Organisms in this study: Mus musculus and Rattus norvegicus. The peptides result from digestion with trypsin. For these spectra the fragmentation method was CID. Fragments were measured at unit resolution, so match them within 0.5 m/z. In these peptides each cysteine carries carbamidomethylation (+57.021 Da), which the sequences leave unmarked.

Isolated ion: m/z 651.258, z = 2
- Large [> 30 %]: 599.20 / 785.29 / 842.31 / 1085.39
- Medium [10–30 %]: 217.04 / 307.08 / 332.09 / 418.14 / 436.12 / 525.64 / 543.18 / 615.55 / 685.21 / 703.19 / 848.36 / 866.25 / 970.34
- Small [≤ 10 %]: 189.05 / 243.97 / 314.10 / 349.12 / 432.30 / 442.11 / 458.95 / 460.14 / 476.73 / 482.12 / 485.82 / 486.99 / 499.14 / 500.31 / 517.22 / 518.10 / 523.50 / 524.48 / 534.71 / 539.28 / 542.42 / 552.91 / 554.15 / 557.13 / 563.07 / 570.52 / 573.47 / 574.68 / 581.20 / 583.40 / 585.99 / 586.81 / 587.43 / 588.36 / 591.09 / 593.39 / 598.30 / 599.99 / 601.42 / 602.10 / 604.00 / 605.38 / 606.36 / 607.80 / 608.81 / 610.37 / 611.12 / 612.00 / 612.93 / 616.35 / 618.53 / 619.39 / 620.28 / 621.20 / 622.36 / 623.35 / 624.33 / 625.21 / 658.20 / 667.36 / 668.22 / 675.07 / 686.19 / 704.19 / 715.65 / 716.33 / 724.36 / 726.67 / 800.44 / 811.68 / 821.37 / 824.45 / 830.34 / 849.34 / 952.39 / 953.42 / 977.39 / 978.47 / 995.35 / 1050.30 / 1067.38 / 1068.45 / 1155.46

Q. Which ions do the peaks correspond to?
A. 307.08 y2 +CK; 436.12 y3 +E; 599.20 y4 +Y; 785.29 y5 +W; 842.31 y6 +G; 970.34 y7 +Q; 1085.39 y8 +D; 543.18 y8^2; 217.04 b2 +SE; 332.09 b3 +D; 460.14 b4 +Q; 517.22 b5 +G; 703.19 b6 +W; 866.25 b7 +Y; 995.35 b8 +E; 1155.46 b9 +C; 418.14 y3-H2O; 581.20 y4-H2O; 952.39 y7-H2O; 1067.38 y8-H2O; 314.10 b3-H2O; 442.11 b4-H2O; 499.14 b5-H2O; 685.21 b6-H2O; 848.36 b7-H2O; 977.39 b8-H2O; 189.05 a2; 518.10 b5 M+1; 704.19 b6 M+1; 978.47 b8-H2O M+1

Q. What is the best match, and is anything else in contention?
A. SEDQGWYECK
Chance of being right: 99%

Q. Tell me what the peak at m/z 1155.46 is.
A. The peak at m/z 1155.46 is the ion b9, which here means the first 9 residues (SEDQGWYEC), charge 1+.